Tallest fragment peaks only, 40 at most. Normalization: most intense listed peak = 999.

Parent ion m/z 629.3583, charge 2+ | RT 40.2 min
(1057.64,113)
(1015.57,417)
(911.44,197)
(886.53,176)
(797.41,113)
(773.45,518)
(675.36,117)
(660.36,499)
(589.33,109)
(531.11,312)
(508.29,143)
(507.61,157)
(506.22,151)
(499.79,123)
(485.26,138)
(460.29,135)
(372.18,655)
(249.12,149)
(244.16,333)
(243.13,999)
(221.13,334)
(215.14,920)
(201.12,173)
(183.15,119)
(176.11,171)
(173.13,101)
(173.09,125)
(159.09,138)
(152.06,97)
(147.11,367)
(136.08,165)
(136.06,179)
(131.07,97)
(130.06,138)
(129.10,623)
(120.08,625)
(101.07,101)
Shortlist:
1. LEEIIAEGQKK, 0.99
PTMs: none; Share of listed intensity explained: 58%; Backbone bonds with an ion: 7 of 10; Protein: Large ribosomal subunit protein P2B (RPP2B, P02400); Position in protein: 52-62; Species: Saccharomyces cerevisiae; Observed mass: 1256.702 Da; Specificity: one end was not made by the enzyme; Residues the ladder does not order: L1-E2, G8-K10
Identified fragments: 243.13 = b2, 215.14 = a2, 372.18 = b3, 129.10 = y1-H2O, 773.45 = y7, 660.36 = y6, 1015.57 = y9, 147.11 = y1, 886.53 = y8, 508.29 = y9^2+, 485.26 = b4, 460.29 = y4, 589.33 = y5, 101.07 = immonium Q

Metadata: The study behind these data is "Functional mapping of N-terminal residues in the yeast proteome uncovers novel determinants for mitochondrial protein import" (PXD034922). The sample was prepared from Saccharomyces cerevisiae. Experimental condition: strain: BY4741; material: cells; genotype: ARD1-protein A tagged; treatment: bait Ard1p (NatA); extract: IgG affinity purification of translating ribosomes (sel-TRAP). Protease: trypsin. Fragment spectra were generated by HCD and measured on Q Exactive.